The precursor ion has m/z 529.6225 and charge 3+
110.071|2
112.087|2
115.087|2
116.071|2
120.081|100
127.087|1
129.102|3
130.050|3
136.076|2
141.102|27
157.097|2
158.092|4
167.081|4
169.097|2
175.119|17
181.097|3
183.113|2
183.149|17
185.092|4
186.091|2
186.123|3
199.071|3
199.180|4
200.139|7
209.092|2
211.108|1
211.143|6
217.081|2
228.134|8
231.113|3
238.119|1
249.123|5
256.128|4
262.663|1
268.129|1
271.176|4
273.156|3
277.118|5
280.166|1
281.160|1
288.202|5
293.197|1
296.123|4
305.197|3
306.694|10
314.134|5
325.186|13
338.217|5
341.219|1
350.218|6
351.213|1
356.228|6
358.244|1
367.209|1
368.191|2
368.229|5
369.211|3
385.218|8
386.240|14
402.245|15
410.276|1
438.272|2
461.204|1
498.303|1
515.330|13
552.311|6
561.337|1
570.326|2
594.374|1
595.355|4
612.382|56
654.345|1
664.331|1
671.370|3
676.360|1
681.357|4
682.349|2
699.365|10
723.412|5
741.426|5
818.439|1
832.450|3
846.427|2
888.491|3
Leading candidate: (+57.02)-KSLPSEFEPINLR (favoured); alternatively K(+57.02)SLPSEFEPINLR (outside chance)
Observed mass: 1585.846 Da
Fragment annotation for the leading candidate: {"y1": 175.12, "y2": 288.20, "y3": 402.25, "y4": 515.33, "y5": 612.38, "y5²⁺": 306.69, "y6": 741.43, "y7": 888.49, "b1": 186.12, "b2": 273.16, "b3": 386.24, "b5": 570.33, "b6": 699.37, "b7": 846.43, "y1-NH3": 158.09, "y2-NH3": 271.18, "y3-NH3": 385.22, "y4-NH3": 498.30, "y5-NH3": 595.36, "y6-H2O": 723.41, "b2-NH3": 256.13, "b3-H2O": 368.23, "b3-NH3": 369.21, "b5-H2O": 552.31, "b6-H2O": 681.36, "a3": 358.24, "a6": 671.37, "a7": 818.44, "internal PS-CO": 157.10, "internal PS-H2O": 167.08, "internal LP-CO": 183.15, "internal PS": 185.09, "internal SE-H2O": 199.07, "internal IN-CO": 200.14, "internal LP": 211.14, "internal SE": 217.08, "internal IN": 228.13, "internal EF-CO": 249.12, "internal EF": 277.12, "internal PSE-H2O": 296.12, "internal PSE": 314.13, "internal PIN": 325.19, "internal INL": 341.22, "internal PINL": 438.27, "internal PSEF": 461.20, "immonium R-NH3": 112.09, "immonium F": 120.08}

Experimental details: The sample was digested using trypsin. Dissociation method: HCD.